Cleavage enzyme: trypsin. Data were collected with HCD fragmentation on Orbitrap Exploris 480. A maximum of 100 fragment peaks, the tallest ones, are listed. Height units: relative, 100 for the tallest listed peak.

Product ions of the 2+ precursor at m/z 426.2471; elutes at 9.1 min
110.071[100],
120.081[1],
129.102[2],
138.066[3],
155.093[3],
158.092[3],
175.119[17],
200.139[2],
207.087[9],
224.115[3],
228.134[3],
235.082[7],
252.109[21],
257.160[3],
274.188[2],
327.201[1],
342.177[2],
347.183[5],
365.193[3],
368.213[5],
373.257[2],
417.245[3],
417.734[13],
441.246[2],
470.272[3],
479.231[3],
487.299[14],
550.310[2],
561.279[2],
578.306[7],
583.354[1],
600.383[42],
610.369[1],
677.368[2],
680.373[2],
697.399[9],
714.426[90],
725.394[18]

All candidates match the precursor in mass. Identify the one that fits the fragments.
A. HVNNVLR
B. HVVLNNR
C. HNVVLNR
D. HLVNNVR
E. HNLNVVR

Option E, HNLNVVR. Count the b and y ions that match: 3 for A, 3 for B, 5 for C, 5 for D and 11 for E.

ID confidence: very high, 99%
Annotation: H immonium = 110.07, y1-NH3 = 158.09, y1 = 175.12, int NL-CO = 200.14, a2 = 224.12, int NL = 228.13, b2-NH3 = 235.08, b2 = 252.11, y2-NH3 = 257.16, y2 = 274.19, int LNV = 327.20, int NLN = 342.18, b3-H2O = 347.18, b3 = 365.19, y3 = 373.26, precursor-H2O^2 = 417.25, precursor-NH3^2 = 417.73, int NLNV = 441.25, y4-NH3 = 470.27, b4 = 479.23, y4 = 487.30, a5 = 550.31, b5-NH3 = 561.28, b5 = 578.31, y5-NH3 = 583.35, y5 = 600.38, b6 = 677.37, y6-NH3 = 697.40, y6 = 714.43